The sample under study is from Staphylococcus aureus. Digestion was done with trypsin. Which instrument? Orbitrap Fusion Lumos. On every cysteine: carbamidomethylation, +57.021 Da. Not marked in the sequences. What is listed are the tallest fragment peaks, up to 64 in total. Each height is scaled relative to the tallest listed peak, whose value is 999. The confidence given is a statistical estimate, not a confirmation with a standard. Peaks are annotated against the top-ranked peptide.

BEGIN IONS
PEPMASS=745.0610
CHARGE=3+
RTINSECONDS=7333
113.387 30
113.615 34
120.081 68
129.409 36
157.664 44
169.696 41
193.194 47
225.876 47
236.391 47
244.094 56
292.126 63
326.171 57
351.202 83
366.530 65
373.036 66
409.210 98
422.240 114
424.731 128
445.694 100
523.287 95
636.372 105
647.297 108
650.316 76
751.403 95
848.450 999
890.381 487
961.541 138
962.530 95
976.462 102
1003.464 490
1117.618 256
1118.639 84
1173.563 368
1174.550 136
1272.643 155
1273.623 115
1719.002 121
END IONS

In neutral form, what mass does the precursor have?
Computed: 2232.161 Da. Method: (m/z − 1.00728) × 3.

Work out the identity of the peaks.
y3 +FGK 351.202 | y4 +A 422.240 | y5 +T 523.287 | y6 +L 636.372 | y7 +D 751.403 | y8 +P 848.450 | y8++ 424.731 | y9 +I 961.541 | y11 +GV 1117.618 | b6 647.297 | b8 +QD 890.381 | b8++ 445.694 | b9 +L 1003.464 | b11 +LG 1173.563 | b12 +V 1272.643 | QD internal 244.094 | IPD internal 326.171 | imm. F 120.081

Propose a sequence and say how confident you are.
FHYGAAQDLLGVIPDLTAFGK
Confidence in the match: 99%